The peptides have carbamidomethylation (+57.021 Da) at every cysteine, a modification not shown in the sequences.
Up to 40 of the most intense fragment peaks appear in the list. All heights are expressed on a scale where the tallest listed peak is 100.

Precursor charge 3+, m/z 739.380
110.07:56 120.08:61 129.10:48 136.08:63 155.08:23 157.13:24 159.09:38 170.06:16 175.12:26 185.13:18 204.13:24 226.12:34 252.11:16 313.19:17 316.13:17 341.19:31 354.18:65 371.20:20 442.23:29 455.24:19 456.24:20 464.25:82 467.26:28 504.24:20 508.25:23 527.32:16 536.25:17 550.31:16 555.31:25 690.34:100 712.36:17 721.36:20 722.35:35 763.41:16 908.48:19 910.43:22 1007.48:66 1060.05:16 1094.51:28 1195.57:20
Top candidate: LAQELPQQLTSPGYPEPYGK (prob. 99%)
Formula: C101H154N24O32
Monoisotopic mass: 2215.1161 Da
Fragment ions: y2 at 204.13, y4 at 464.25, y6 at 690.34, y8 at 910.43, y9 at 1007.48, y9++ at 504.24, y10 at 1094.51, y11 at 1195.57, b2 at 185.13, b3 at 313.19, b4 at 442.23, b5 at 555.31, b8 at 908.48, y1-H2O at 129.10, b7-NH3 at 763.41, a2 at 157.13, a5 at 527.32, internal PG at 155.08, internal PQ at 226.12, internal PQQ at 354.18, internal LPQQ at 467.26, imm(Y) at 136.08

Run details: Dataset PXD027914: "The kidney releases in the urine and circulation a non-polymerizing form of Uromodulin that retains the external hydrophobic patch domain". Source species: Homo sapiens. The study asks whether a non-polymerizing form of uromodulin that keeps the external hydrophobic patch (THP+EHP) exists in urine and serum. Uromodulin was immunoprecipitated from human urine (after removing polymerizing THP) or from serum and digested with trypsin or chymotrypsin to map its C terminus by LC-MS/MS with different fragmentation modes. Protease for the digest: trypsin. Fragmentation method: HCD.